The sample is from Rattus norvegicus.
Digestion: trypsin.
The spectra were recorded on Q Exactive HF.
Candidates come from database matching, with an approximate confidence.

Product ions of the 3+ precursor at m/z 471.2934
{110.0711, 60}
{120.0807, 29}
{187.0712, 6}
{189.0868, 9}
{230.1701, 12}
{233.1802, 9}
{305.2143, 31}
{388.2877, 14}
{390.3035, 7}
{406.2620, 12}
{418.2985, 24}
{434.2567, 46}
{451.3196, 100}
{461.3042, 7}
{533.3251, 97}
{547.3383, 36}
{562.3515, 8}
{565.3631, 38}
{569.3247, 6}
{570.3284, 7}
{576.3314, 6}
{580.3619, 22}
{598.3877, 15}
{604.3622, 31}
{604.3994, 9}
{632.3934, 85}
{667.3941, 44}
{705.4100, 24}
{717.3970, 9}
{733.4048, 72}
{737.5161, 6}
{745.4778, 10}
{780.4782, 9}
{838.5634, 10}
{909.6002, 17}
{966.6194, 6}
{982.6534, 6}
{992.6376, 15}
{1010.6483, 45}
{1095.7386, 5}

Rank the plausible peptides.
(+304.21)-EVVLSEK(+304.21)
Reliability: highly likely
Not ruled out: none in contention

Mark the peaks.
451.32 y1+
533.33 b2+
632.39 b3+
434.26 b1+
667.39 y3+
305.21 cleaved tag
580.36 y2+
406.26 a1+
745.48 b4+
604.40 a3+
780.48 y4+
562.35 y2-H2O+

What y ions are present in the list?
y1, y2, y3 and y4.